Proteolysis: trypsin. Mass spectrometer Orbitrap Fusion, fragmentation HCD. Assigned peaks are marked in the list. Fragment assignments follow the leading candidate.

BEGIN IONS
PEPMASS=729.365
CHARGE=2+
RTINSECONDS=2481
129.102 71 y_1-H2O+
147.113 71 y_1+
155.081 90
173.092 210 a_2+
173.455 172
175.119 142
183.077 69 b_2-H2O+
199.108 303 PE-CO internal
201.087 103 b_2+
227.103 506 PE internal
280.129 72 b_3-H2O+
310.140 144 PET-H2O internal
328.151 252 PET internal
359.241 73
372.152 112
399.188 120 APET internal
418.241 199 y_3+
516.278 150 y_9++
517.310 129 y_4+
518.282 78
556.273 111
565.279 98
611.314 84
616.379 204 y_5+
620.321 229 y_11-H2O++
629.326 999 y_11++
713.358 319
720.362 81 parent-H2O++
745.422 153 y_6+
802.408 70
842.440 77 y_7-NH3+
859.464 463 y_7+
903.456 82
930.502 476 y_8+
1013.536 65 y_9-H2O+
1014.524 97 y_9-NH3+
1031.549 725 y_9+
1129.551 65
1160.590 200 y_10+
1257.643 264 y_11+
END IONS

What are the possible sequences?
EAPETANEVVRDK
Est. probability: 99%

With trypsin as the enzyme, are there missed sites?
1, after R11.

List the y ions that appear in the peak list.
y1, y3, y4, y5, y6, y7, y8, y9, y10 and y11.

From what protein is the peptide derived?
Lipoprotein (HMPREF0397_1166, D5RD81), residues 297 to 309.